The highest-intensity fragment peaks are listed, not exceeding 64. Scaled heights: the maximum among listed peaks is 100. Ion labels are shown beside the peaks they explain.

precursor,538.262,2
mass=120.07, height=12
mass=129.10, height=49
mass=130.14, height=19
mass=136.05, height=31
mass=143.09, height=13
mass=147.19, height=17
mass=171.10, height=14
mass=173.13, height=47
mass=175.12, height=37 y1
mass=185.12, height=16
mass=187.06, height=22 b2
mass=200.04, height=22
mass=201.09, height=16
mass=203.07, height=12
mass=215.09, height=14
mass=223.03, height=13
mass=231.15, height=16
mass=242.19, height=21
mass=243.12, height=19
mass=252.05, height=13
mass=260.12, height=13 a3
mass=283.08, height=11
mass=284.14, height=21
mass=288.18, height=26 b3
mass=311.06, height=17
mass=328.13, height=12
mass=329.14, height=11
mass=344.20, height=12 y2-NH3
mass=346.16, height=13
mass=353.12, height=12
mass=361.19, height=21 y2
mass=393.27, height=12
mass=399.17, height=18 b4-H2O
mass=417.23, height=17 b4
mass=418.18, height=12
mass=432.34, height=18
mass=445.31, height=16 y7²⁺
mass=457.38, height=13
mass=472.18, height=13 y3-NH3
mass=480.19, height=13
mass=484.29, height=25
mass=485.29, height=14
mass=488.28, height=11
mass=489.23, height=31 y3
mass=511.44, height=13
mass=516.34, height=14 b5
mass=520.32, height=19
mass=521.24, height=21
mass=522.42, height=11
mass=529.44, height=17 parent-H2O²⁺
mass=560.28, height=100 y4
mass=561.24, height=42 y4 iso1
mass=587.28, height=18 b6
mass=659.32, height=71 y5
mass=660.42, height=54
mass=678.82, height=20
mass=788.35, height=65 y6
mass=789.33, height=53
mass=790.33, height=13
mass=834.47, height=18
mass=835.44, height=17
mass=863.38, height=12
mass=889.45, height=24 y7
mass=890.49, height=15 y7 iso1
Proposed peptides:
* AN(deam)TEVAQWR	99%
Mods: deamidation on N2
Molecular formula: C46H70N14O16
Calculated mass: 1074.5094 Da
Matched intensity: 41%
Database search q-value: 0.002
Protein match: Myosin-2 (MYH2, Q9UKX2)
Measured neutral mass: 1074.509 Da
Order not shown by the fragments: A1-N2

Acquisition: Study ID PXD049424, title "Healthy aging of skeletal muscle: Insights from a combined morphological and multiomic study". Taxon: Homo sapiens. The sample: material: skeletal muscle biopsy; clinical group: healthy (no neuromuscular disorder); extract: whole tissue protein lysate, tryptic digest. Digestion was done with trypsin. Measured on Orbitrap Fusion Lumos (HCD). Fragment m/z values are accurate only to about 0.5.